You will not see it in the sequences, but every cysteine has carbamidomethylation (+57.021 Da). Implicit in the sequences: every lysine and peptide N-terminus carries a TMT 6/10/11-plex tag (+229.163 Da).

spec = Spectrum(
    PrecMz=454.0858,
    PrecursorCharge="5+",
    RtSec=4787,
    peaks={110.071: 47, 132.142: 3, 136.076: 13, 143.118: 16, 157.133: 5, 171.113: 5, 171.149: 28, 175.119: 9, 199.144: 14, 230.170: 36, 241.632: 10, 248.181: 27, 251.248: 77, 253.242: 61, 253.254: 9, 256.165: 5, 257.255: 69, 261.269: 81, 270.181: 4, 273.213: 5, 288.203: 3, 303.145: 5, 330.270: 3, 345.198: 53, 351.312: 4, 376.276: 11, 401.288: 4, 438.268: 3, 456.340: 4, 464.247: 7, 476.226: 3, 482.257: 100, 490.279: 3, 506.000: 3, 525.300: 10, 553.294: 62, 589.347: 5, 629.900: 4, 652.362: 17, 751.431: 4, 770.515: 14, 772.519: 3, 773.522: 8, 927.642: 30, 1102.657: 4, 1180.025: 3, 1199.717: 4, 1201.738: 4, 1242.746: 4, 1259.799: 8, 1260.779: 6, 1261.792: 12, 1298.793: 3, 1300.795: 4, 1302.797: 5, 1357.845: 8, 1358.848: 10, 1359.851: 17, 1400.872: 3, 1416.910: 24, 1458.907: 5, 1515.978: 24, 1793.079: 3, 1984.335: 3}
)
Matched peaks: 376.276 y1, 927.642 y4, 1416.910 y8, 1515.978 y9, 506.000 y9+++, 345.198 b1, 482.257 b2, 241.632 b2++, 553.294 b3, 652.362 b4, 751.431 b5, 464.247 b2-H2O, 525.300 a3, 256.165 internal-VVG, 270.181 internal-AVV, 490.279 internal-GIYR, 110.071 imm(H), 136.076 imm(Y), 230.170 intact tag
Suggested sequence: DHAVVVGIYRPPKK (99%)
Modified residues: only the fixed ones
Chemical formula: C97[13C]12H179N24[15N]3O24
Calculated mass: 2265.3930 Da
Precursor error: -0.2 ppm
Matched intensity: 45%
Bonds covered: 8 of 13
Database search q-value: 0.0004
From protein: rRNA 2'-O-methyltransferase fibrillarin (MGAL_10B073723, A0A8B6ENU1)
Position in protein: 300-313
Measured neutral mass: 2265.393 Da

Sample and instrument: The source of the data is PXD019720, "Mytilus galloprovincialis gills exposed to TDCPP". Sampled organism(s): Mytilus galloprovincialis. Experimental condition: run type: fraction series; material: gills; mixed conditions: control, solvent control (acetone) and TDCPP 10 µg/L at 7 and 28 days; extract: high pH reversed-phase peptide fraction; fraction: fraction 8. The peptides result from digestion with trypsin. Measurements were performed with LTQ Orbitrap Elite as the instrument.